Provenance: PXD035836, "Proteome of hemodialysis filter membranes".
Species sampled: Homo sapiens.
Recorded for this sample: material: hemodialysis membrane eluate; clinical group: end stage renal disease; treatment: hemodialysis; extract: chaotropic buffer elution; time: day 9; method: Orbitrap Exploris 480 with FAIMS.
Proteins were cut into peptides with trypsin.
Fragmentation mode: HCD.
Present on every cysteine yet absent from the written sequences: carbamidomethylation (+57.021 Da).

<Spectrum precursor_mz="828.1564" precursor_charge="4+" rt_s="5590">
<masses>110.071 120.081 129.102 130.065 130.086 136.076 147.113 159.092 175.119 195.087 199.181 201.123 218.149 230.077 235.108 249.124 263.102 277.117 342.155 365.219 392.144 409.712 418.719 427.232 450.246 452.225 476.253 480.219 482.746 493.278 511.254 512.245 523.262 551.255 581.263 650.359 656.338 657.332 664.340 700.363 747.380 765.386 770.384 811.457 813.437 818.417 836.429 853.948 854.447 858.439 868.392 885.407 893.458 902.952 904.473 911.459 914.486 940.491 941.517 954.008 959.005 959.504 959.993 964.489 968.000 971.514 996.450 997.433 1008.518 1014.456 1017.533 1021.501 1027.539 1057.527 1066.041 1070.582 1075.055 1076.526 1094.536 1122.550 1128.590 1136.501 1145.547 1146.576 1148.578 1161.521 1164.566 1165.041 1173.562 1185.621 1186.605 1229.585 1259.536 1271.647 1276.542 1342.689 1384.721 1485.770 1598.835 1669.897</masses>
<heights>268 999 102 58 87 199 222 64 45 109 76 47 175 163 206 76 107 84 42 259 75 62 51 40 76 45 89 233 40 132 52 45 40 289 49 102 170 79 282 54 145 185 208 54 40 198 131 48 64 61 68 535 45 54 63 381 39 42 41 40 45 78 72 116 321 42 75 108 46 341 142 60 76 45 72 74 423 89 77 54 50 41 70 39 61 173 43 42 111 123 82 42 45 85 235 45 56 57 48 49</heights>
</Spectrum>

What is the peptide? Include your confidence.
  DNIHALTAQGTSELRVDLVDFEDNYQFAK, probability 99%

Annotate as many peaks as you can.
H immonium: 110.071
F immonium: 120.081
y_1-H2O: 129.102
y_1-NH3: 130.086
Y immonium: 136.076
y_1: 147.113
y_2-NH3: 201.123
y_2: 218.149
b_2: 230.077
int(DF-CO): 235.108
int(FE-CO): 249.124
int(DF): 263.102
int(FE): 277.117
y_3: 365.219
int(DFE): 392.144
b_8-H2O²⁺: 409.712
b_8²⁺: 418.719
a_4: 452.225
y_4-NH3: 476.253
b_4: 480.219
b_9²⁺: 482.746
y_4: 493.278
b_10²⁺: 511.254
a_5: 523.262
b_5: 551.255
y_9²⁺: 581.263
y_5: 656.338
b_6: 664.340
b_7-H2O: 747.380
b_7: 765.386
y_6: 770.384
b_8-H2O: 818.417
b_8: 836.429
b_16²⁺: 853.948
b_16²⁺ iso1: 854.447
y_7-NH3: 868.392
y_7: 885.407
b_17-NH3²⁺: 902.952
b_17²⁺: 911.459
b_18-H2O²⁺: 959.005
b_18-H2O²⁺ iso1: 959.504
b_9: 964.489
b_18²⁺: 968.000
y_8-H2O: 996.450
y_8-NH3: 997.433
b_19-H2O²⁺: 1008.518
y_8: 1014.456
b_19²⁺: 1017.533
b_10: 1021.501
b_20-H2O²⁺: 1066.041
b_20²⁺: 1075.055
y_18²⁺: 1094.536
b_11: 1122.550
b_21²⁺: 1148.578
y_9: 1161.521
y_20-H2O²⁺: 1164.566
y_20-NH3²⁺: 1165.041
y_20²⁺: 1173.562
y_10-NH3: 1259.536
y_10: 1276.542

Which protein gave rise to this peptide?
Ficolin-2 (FCN2, Q15485), residues 178 to 206.

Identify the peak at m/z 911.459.
The ion b_17²⁺ gives the peak at m/z 911.459; it corresponds to the first 17 residues (DNIHALTAQGTSELRVD), charge 2+.

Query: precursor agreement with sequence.
The error is +0.5 ppm relative to the theoretical m/z of 828.1560.